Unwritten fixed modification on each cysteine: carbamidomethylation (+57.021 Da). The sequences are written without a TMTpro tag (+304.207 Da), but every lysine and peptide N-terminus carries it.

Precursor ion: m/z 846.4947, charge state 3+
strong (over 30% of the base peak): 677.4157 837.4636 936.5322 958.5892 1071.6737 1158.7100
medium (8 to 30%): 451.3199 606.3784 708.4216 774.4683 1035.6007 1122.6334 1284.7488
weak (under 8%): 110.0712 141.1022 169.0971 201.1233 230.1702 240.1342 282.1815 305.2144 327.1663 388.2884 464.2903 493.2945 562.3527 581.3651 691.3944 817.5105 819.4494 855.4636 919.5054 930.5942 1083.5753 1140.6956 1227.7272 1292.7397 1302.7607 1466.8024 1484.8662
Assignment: STIAPALISSGLSVVEQEK [0.99]
Elemental formula: C100[13C]14H195N23[15N]4O36
Mass error: +0.5 ppm
Backbone bonds with an ion: 15 of 18
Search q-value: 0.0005
From protein: Gamma-enolase (Eno2, P07323)
Residues: 71-89
Peptide ends: one end was not made by the enzyme
Residues whose order the peaks leave open: S1-T2, A6-L7, Q17-E18
Identified fragments:
958.59 → b7
677.42 → b4
1071.67 → b8
936.53 → y5
1158.71 → b9
837.46 → y4
451.32 → y1
708.42 → y3
606.38 → b3
774.47 → b5
1122.63 → y7
1284.75 → b11-H2O
1035.60 → y6
819.45 → y4-H2O
282.18 → internal IAP
691.39 → y3-NH3
169.10 → internal AP
1140.70 → b9-H2O
1302.76 → b11
1466.80 → y11
493.29 → b2
1292.74 → y9
1227.73 → b10-H2O
305.21 → tag ion
930.59 → a7
201.12 → internal IS
562.35 → y2-H2O
240.13 → internal APA
141.10 → internal AP-CO
1484.87 → b13-H2O
919.51 → y5-NH3

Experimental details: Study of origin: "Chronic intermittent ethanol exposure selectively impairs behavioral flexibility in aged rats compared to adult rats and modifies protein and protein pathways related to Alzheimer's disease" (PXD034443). The biological source of the sample is Rattus norvegicus. The sample: material: hippocampus; time: young adult (8 weeks old at start); tmt mix: ethanol gavage and water gavage rats; fraction: 9. Protease for the digest: trypsin. These spectra were measured on Q Exactive HF.